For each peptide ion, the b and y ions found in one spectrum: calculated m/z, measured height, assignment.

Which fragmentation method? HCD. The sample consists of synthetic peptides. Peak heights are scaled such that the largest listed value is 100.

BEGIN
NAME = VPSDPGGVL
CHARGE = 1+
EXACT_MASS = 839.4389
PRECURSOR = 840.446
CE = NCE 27
peak 132.1019 / 2 (y1), peak 197.1284 / 7 (b2), peak 399.1874 / 26 (b4), peak 442.2660 / 100 (y5), peak 496.2402 / 6 (b5),
peak 553.2617 / 6 (b6), peak 557.2930 / 10 (y6), peak 610.2831 / 34 (b7), peak 709.3515 / 59 (b8), peak 741.3777 / 32 (y8)
END

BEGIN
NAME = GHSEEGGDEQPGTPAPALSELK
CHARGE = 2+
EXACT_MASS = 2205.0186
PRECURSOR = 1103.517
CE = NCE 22
peak 147.1128 / 2 (y1), peak 195.0876 / 12 (b2), peak 260.1969 / 8 (y2), peak 282.1197 / 6 (b3), peak 389.2395 / 4 (y3),
peak 411.1623 / 7 (b4), peak 476.2715 / 15 (y4), peak 540.2049 / 17 (b5), peak 589.3555 / 6 (y5), peak 597.2263 / 6 (b6),
peak 654.2478 / 5 (b7), peak 757.4454 / 31 (y7), peak 769.2747 / 21 (b8), peak 898.3173 / 20 (b9), peak 925.5353 / 59 (y9),
peak 962.9604 / 2 (y19(2+)), peak 973.9218 / 7 (b20(2+)), peak 1006.4764 / 19 (y20(2+)), peak 1026.3759 / 100 (b10), peak 1026.5830 / 5 (y10),
peak 1030.4637 / 13 (b21(2+)), peak 1075.0059 / 3 (y21(2+)), peak 1083.6045 / 4 (y11), peak 1123.4287 / 3 (b11), peak 1180.6572 / 95 (y12),
peak 1281.4978 / 32 (b13), peak 1308.7158 / 7 (y13), peak 1437.7584 / 11 (y14), peak 1449.5876 / 14 (b15), peak 1609.8068 / 3 (y16),
peak 1617.6776 / 2 (b17), peak 1666.8282 / 6 (y17), peak 1730.7616 / 5 (b18), peak 1795.8708 / 2 (y18)
END

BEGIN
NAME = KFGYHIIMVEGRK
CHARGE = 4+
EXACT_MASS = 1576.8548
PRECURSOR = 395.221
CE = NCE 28
peak 147.1128 / 4 (y1), peak 180.6213 / 25 (y3(2+)), peak 276.1707 / 1 (b2), peak 278.1618 / 1 (y7(3+)), peak 294.6768 / 7 (y5(2+)),
peak 303.2139 / 1 (y2), peak 315.8565 / 1 (y8(3+)), peak 317.1608 / 16 (b5(2+)), peak 333.1921 / 2 (b3), peak 360.1971 / 17 (y6(2+)),
peak 360.2354 / 58 (y3), peak 361.5428 / 10 (y9(3+)), peak 373.7029 / 23 (b6(2+)), peak 415.8973 / 3 (y10(3+)), peak 416.7391 / 35 (y7(2+)),
peak 430.2449 / 42 (b7(2+)), peak 434.9044 / 18 (y11(3+)), peak 473.2811 / 16 (y8(2+)), peak 477.9237 / 3 (b12(3+)), peak 483.9272 / 44 (y12(3+)),
peak 489.2780 / 100 (y4), peak 495.7651 / 13 (b8(2+)), peak 496.2554 / 13 (b4), peak 541.8106 / 12 (y9(2+)), peak 545.2993 / 2 (b9(2+)),
peak 588.3464 / 54 (y5), peak 623.3423 / 6 (y10(2+)), peak 633.3143 / 24 (b5), peak 651.8530 / 17 (y11(2+)), peak 719.3868 / 35 (y6),
peak 746.3984 / 10 (b6), peak 832.4709 / 9 (y7), peak 859.4825 / 4 (b7), peak 945.5550 / 4 (y8), peak 990.5229 / 2 (b8)
END

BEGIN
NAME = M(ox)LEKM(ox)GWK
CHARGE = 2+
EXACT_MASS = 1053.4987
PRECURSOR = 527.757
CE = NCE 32
peak 147.1128 / 74 (y1), peak 261.1267 / 47 (b2), peak 333.1921 / 15 (y2), peak 390.1693 / 14 (b3), peak 397.6969 / 9 (y6(2+)),
peak 454.2390 / 30 (y7(2+)), peak 518.2643 / 3 (b4), peak 665.3439 / 47 (y5), peak 722.3212 / 9 (b6), peak 794.3865 / 100 (y6),
peak 907.4706 / 22 (y7), peak 908.4005 / 15 (b7)
END

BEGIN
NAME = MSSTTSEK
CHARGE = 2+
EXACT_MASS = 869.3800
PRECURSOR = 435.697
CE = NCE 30
peak 147.1128 / 80 (y1), peak 219.0798 / 13 (b2), peak 276.1554 / 13 (y2), peak 363.1874 / 17 (y3), peak 464.2351 / 22 (y4),
peak 565.2828 / 11 (y5), peak 652.3148 / 52 (y6), peak 739.3469 / 100 (y7)
END

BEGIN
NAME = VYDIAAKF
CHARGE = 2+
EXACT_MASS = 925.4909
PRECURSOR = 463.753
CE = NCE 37
peak 166.0863 / 34 (y1), peak 263.1390 / 17 (b2), peak 294.1812 / 100 (y2), peak 365.2183 / 37 (y3), peak 378.1660 / 24 (b3),
peak 436.2554 / 41 (y4), peak 549.3395 / 19 (y5), peak 664.3665 / 27 (y6), peak 827.4298 / 11 (y7)
END

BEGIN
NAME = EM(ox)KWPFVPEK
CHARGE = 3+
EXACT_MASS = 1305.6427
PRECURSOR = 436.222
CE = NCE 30
peak 147.1128 / 18 (y1), peak 187.1077 / 10 (y3(2+)), peak 276.1554 / 10 (y2), peak 277.0853 / 1 (b2), peak 344.6598 / 1 (b5(2+)),
peak 358.7025 / 8 (y6(2+)), peak 373.2082 / 100 (y3), peak 418.1940 / 1 (b6(2+)), peak 472.2766 / 23 (y4), peak 515.7897 / 1 (y8(2+)),
peak 589.3074 / 1 (y9(2+)), peak 591.2595 / 4 (b4), peak 619.3450 / 9 (y5), peak 688.3123 / 2 (b5), peak 716.3978 / 8 (y6),
peak 835.3807 / 1 (b6), peak 902.4771 / 1 (y7)
END

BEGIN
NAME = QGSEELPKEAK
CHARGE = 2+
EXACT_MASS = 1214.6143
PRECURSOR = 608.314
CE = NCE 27
peak 147.1128 / 44 (y1), peak 186.0873 / 13 (b2), peak 218.1499 / 52 (y2), peak 273.1194 / 7 (b3), peak 347.1925 / 11 (y3),
peak 402.1619 / 4 (b4), peak 407.7371 / 5 (y7(2+)), peak 472.2584 / 2 (y8(2+)), peak 475.2875 / 4 (y4), peak 499.7431 / 5 (b9(2+)),
peak 515.7744 / 13 (y9(2+)), peak 535.2617 / 8 (b10(2+)), peak 544.2852 / 11 (y10(2+)), peak 572.3402 / 100 (y5), peak 644.2886 / 8 (b6),
peak 685.4243 / 29 (y6), peak 814.4669 / 19 (y7), peak 943.5095 / 10 (y8), peak 998.4789 / 9 (b9), peak 1030.5415 / 14 (y9),
peak 1069.5160 / 14 (b10), peak 1087.5630 / 13 (y10)
END

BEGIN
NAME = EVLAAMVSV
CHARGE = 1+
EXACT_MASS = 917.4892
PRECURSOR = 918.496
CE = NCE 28
peak 205.1183 / 12 (y2), peak 304.1867 / 13 (y3), peak 342.2024 / 23 (b3), peak 413.2395 / 29 (b4), peak 484.2766 / 87 (b5),
peak 615.3171 / 100 (b6), peak 714.3855 / 33 (b7), peak 801.4175 / 12 (b8)
END

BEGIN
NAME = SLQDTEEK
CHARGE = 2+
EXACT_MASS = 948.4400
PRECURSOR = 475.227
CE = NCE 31
peak 147.1128 / 12 (y1), peak 201.1234 / 35 (b2), peak 253.6265 / 1 (y4(2+)), peak 276.1554 / 23 (y2), peak 329.1819 / 3 (b3),
peak 375.1692 / 6 (y6(2+)), peak 405.1980 / 8 (y3), peak 431.7113 / 6 (y7(2+)), peak 444.2089 / 2 (b4), peak 506.2457 / 33 (y4),
peak 621.2726 / 54 (y5), peak 749.3312 / 100 (y6), peak 862.4153 / 3 (y7)
END